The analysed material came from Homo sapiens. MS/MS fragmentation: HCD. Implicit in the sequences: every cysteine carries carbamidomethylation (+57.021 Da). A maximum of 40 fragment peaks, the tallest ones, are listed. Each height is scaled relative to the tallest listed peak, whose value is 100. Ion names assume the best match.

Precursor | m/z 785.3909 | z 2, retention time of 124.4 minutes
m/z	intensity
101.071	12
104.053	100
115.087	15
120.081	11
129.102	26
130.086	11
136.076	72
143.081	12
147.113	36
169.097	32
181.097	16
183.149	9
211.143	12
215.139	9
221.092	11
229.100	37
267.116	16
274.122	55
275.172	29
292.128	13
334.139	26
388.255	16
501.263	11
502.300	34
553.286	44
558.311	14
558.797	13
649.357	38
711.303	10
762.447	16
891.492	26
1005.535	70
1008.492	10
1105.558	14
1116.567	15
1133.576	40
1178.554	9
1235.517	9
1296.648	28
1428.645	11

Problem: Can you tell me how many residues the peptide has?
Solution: 13 residues long.

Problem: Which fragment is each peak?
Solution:
- y1 +K, 147.113
- y2 +Q, 275.172
- y3 +L, 388.255
- y4 +N, 502.300
- y5 +F, 649.357
- y6 +L, 762.447
- y7 +E, 891.492
- y8 +N, 1005.535
- y9 +Q, 1133.576
- y10 +Y, 1296.648
- b2 +AA, 143.081
- b3 +M, 274.122
- y1-H2O, 129.102
- y1-NH3, 130.086
- y9-NH3, 1116.567
- y9-NH3^2, 558.797
- a2, 115.087
- YQ internal, 292.128
- imm(Q), 101.071
- imm(M), 104.053
- imm(F), 120.081
- imm(Y), 136.076

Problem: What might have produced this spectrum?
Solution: AAMYQNELFNLQK (prob. 99%)

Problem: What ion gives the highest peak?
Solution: The peak at m/z 104.053 is imm(M): the immonium ion of methionine.

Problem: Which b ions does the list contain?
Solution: b2 and b3.